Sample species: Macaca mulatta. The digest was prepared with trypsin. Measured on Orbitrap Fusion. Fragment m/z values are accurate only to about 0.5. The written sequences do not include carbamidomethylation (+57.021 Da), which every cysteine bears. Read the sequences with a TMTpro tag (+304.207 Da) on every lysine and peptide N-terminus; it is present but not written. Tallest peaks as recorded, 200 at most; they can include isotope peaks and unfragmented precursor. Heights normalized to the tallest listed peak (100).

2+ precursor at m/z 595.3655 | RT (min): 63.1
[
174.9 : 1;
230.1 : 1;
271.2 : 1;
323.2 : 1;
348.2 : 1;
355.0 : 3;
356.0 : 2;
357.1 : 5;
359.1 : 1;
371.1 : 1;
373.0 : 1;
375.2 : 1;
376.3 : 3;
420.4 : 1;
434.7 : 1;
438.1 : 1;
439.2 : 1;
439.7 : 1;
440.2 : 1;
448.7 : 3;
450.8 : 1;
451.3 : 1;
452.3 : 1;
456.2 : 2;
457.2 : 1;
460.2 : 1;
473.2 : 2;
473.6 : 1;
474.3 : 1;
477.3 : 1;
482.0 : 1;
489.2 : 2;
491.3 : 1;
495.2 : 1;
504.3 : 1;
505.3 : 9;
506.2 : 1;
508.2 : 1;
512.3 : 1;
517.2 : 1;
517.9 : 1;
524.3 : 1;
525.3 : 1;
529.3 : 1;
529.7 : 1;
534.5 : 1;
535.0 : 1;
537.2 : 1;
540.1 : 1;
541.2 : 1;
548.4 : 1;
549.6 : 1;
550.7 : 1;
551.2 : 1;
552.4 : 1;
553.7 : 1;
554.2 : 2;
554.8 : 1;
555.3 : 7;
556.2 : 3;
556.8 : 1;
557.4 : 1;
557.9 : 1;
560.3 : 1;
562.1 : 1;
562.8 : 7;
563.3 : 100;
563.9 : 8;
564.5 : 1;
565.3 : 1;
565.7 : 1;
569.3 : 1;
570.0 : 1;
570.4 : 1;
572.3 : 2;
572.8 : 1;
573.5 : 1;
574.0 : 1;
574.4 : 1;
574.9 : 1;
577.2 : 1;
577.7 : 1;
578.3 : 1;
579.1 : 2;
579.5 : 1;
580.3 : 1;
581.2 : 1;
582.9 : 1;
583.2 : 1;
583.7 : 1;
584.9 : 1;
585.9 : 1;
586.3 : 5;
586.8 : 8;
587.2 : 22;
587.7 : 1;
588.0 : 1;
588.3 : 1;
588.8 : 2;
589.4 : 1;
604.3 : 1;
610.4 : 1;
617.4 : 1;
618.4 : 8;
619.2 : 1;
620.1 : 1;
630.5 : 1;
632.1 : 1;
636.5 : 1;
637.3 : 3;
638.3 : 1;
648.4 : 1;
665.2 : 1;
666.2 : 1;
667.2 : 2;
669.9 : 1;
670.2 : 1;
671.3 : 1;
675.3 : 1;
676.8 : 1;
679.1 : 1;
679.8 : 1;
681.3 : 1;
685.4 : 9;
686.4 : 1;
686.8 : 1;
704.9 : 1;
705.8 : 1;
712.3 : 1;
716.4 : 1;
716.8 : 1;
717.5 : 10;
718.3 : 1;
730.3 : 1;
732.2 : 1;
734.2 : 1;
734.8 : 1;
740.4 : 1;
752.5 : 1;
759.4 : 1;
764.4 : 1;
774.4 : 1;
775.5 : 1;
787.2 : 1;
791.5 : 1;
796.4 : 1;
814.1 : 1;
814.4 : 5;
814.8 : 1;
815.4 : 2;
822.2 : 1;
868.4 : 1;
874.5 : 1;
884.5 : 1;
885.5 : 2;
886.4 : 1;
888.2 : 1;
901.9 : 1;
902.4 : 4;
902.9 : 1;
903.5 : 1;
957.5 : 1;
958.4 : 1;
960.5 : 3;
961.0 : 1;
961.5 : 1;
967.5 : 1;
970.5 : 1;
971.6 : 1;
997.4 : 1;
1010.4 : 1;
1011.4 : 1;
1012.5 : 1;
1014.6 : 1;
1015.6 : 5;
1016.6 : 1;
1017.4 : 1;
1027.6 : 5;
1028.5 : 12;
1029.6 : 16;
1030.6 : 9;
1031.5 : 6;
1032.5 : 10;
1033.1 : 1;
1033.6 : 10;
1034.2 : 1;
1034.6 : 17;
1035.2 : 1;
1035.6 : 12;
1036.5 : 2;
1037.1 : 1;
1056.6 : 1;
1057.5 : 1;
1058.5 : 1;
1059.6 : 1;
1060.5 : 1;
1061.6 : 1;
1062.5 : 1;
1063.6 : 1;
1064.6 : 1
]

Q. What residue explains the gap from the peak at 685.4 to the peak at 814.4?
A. A gap of 129.0 fits glutamate (E), residue mass 129.0.

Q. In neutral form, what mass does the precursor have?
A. Subtract 1.00728 from the m/z and multiply the result by 2: 1188.716 Da.

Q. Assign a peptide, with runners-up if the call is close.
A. AELVGQLR
Est. probability: 99%
Lower-ranked matches: n/a

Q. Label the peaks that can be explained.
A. [(572.3, "y5"), (685.4, "y6"), (814.4, "y7"), (376.3, "b1"), (505.3, "b2"), (618.4, "b3"), (717.5, "b4"), (902.4, "b6"), (1015.6, "b7"), (555.3, "y5-NH3"), (885.5, "b6-NH3"), (586.3, "p-H2O++"), (587.2, "p-NH3++"), (506.2, "b2 isotope"), (556.2, "y5-NH3 isotope"), (619.2, "b3 isotope"), (686.4, "y6 isotope"), (718.3, "b4 isotope"), (886.4, "b6-NH3 isotope"), (1016.6, "b7 isotope")]

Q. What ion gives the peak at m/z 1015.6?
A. Peak m/z 1015.6 -> b7: the first 7 residues (AELVGQL), charge 1+.

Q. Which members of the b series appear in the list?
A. b1, b2, b3, b4, b6 and b7.

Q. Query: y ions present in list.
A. y5, y6 and y7.